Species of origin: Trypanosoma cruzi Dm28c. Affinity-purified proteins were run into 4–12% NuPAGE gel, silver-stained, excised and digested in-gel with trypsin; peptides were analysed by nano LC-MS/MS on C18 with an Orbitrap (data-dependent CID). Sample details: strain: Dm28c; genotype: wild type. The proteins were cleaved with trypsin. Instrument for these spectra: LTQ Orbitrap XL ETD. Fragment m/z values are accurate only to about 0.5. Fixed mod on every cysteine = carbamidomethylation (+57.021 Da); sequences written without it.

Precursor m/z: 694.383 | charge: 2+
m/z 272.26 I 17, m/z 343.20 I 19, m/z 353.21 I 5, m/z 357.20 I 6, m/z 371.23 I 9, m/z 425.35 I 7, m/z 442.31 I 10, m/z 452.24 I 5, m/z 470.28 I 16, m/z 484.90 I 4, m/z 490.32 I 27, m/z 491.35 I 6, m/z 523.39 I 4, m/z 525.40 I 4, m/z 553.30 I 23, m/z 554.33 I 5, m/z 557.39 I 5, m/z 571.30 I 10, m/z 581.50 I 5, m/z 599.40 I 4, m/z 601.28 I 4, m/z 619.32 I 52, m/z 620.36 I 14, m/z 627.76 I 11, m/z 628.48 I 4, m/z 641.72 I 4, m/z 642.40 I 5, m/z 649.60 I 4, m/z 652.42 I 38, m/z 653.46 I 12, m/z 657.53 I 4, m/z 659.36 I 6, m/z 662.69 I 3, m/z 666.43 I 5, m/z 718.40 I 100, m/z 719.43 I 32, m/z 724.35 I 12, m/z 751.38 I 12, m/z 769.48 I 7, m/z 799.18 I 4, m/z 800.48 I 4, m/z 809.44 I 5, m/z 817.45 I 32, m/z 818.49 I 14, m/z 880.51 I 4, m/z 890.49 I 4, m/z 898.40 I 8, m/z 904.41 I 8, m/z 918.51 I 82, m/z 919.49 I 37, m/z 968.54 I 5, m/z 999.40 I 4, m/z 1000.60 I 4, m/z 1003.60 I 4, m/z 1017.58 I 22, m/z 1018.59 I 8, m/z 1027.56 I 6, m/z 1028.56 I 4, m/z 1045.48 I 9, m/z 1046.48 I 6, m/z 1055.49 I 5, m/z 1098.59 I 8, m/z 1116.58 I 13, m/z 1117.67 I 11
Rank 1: LGAEVTVVEFAPR
Confidence in the match: 99%
PTMs: none | Formula: C63H102N16O19 | Monoisotopic mass: 1386.7507 Da | Matched intensity: 84% | Bond coverage: 8 of 12 | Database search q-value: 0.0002 | Species: Trypanosoma cruzi
Fragment assignments: 272.26 [y2], 343.20 [y3], 490.32 [y4], 619.32 [y5], 718.40 [y6], 817.45 [y7], 918.51 [y8], 1017.58 [y9], 371.23 [b4], 470.28 [b5], 571.30 [b6], 769.48 [b8], 898.40 [b9], 1045.48 [b10], 1116.58 [b11], 601.28 [y5-H2O], 800.48 [y7-NH3], 1000.60 [y9-NH3], 353.21 [b4-H2O], 452.24 [b5-H2O], 553.30 [b6-H2O], 652.42 [b7-H2O], 751.38 [b8-H2O], 880.51 [b9-H2O], 1027.56 [b10-H2O], 1098.59 [b11-H2O], 442.31 [a5], 642.40 [a7], 491.35 [y4 M+1], 554.33 [b6-H2O M+1], 620.36 [y5 M+1], 653.46 [b7-H2O M+1], 719.43 [y6 M+1], 818.49 [y7 M+1], 919.49 [y8 M+1], 1018.59 [y9 M+1], 1028.56 [b10-H2O M+1], 1046.48 [b10 M+1], 1117.67 [b11 M+1]